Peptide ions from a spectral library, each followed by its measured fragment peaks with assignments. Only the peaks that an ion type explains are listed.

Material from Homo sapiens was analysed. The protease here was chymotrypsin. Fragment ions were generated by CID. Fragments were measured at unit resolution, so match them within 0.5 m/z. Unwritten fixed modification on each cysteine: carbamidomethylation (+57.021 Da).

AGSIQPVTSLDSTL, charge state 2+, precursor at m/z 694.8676
329.2 6 <b4>
435.2 6 <y4>
439.3 13 <b5-H2O>
457.3 42 <b5>
617.3 7 <y6-H2O>
635.3 63 <y6>
653.4 35 <b7>
654.3 6 <b7 iso1>
685.9 53 <precursor-H2O 2+>
736.3 39 <y7>
754.4 60 <b8>
755.4 12 <b8 iso1>
841.4 7 <b9>
914.6 9 <y9-H2O>
932.5 100 <y9>
933.5 27 <y9 iso1>
954.5 15 <b10>
1060.5 12 <y10>
1069.6 10 <b11>
ID confidence: near certain, 99%